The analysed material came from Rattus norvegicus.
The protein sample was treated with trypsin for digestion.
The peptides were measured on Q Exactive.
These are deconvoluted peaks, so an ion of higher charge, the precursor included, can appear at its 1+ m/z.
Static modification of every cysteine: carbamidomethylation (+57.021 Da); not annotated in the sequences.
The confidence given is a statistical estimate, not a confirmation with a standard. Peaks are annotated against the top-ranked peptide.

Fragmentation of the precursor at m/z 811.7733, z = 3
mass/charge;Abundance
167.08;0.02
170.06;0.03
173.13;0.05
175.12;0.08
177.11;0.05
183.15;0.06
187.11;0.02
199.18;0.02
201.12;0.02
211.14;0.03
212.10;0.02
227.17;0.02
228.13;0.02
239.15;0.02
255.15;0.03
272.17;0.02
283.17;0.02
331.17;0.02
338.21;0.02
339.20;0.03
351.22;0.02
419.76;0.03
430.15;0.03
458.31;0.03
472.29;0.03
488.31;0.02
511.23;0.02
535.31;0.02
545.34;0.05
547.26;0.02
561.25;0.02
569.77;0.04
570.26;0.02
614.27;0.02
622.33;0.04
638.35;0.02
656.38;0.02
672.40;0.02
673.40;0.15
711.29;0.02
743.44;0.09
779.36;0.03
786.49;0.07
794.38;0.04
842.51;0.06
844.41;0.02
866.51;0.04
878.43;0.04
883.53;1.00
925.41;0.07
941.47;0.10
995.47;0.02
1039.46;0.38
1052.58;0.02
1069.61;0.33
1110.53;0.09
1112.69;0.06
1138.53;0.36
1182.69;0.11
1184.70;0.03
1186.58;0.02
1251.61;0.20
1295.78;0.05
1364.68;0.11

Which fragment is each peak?
- a2, 173.13
- y1, 175.12
- PI-CO internal, 183.15
- IL-CO internal, 199.18
- b2, 201.12
- PI internal, 211.14
- IL internal, 227.17
- b7-H2O^2, 331.17
- PIQ internal, 339.20
- y4, 458.31
- b10-H2O^2, 511.23
- y9^2, 535.31
- y5, 545.34
- b11-NH3^2, 561.25
- b11^2, 569.77
- b6, 622.33
- y6-NH3, 656.38
- y6, 673.40
- y7, 786.49
- b8, 794.38
- y8-NH3, 866.51
- y8, 883.53
- b9, 925.41
- b10, 1039.46
- y9-NH3, 1052.58
- y9, 1069.61
- a11, 1110.53
- b11, 1138.53
- y10, 1182.69
- b12, 1251.61
- y11, 1295.78
- b13, 1364.68

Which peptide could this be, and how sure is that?
SLQGVHGDMNVILWPIQSGILR
Confidence: confident

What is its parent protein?
NAD(P)H dehydrogenase [quinone] 1 (Nqo1, P05982), residues 157 to 178.

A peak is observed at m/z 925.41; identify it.
The annotation at m/z 925.41 is b9, which stands for the first 9 residues (SLQGVHGDM), charge 1+.